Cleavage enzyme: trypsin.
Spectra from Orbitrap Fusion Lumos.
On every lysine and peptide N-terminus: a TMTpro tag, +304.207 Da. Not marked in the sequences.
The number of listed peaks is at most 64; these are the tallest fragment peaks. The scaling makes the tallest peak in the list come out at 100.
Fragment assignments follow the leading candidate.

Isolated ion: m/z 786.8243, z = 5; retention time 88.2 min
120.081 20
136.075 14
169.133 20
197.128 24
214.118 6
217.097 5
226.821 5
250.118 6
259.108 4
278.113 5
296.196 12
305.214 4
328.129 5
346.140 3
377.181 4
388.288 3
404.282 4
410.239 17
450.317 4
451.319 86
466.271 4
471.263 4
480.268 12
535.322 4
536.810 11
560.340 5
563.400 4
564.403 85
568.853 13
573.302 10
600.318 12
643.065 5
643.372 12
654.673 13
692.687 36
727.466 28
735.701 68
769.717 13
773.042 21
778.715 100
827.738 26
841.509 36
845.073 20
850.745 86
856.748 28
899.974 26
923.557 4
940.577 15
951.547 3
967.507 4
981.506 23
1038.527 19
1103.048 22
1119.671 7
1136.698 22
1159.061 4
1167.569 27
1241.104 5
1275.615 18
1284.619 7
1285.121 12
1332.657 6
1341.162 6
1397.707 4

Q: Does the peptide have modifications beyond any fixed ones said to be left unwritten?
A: The answer is no.

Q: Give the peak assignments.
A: 120.081: F immonium | 136.075: Y immonium | 169.133: int PV-CO | 197.128: int PV | 214.118: int VN | 250.118: int YN-CO | 278.113: int YN | 296.196: int PVV | 305.214: intact tag | 377.181: int VNY | 404.282: b1 | 410.239: int PVVN | 451.319: y1 | 471.263: b6-H2O(2+) | 480.268: b6(2+) | 535.322: b2 | 536.810: b7(2+) | 560.340: y7-NH3(2+) | 564.403: y2 | 568.853: y7(2+) | 573.302: int PVVNY | 600.318: b14(3+) | 643.372: b9(2+) | 654.673: b15(3+) | 692.687: b16(3+) | 727.466: y3 | 735.701: b17(3+) | 778.715: b18(3+) | 827.738: b19(3+) | 841.509: y4 | 856.748: b20(3+) | 899.974: b14(2+) | 923.557: y5-NH3 | 940.577: y5 | 981.506: b15(2+) | 1038.527: b16(2+) | 1103.048: b17(2+) | 1119.671: y7-NH3 | 1136.698: y7 | 1159.061: b18-NH3(2+) | 1167.569: b18(2+) | 1241.104: b19(2+) | 1275.615: b20-H2O(2+) | 1284.619: b20(2+) | 1285.121: b20(2+) isotope | 1332.657: b21-NH3(2+) | 1341.162: b21(2+) | 1397.707: b22(2+)

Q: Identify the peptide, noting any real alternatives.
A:
1. VMVTSHLGRPTEGEYNEEFSLLPVVNYLK (confidence 99%)

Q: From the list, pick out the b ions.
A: b1, b2, b6, b7, b9, b14, b15, b16, b17, b18, b19, b20, b21 and b22.

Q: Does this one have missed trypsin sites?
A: Missed cleavages: none.

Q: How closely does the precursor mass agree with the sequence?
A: Error -1.1 ppm vs. calculated m/z 786.8252.

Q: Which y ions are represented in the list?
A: y1, y2, y3, y4, y5 and y7.